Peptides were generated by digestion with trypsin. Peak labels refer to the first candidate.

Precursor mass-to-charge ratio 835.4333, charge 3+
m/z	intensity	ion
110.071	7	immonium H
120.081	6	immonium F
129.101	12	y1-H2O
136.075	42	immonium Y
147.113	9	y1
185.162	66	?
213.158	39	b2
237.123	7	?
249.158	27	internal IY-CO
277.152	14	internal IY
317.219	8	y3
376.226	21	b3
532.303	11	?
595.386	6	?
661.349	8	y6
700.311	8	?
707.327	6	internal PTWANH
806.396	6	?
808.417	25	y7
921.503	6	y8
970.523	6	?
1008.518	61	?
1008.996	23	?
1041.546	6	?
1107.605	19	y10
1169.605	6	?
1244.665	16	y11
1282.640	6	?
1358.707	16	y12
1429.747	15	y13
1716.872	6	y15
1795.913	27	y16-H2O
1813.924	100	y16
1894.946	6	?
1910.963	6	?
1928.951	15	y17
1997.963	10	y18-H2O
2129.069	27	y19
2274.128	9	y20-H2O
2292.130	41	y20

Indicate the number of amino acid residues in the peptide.
The peptide has 22 residues.

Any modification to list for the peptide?
The answer is no.

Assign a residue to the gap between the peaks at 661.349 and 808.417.
Observed difference: 147.068. Matching residue: phenylalanine (F). Residue mass: 147.068.

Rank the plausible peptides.
VIYLSDPTWANHVSIFESQGLK 99%

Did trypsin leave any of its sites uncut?
No missed cleavages.

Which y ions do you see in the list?
y1, y3, y6, y7, y8, y10, y11, y12, y13, y15, y16, y17, y19 and y20.

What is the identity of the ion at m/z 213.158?
It is b2 at m/z 213.158: the first 2 residues (VI), charge 1+.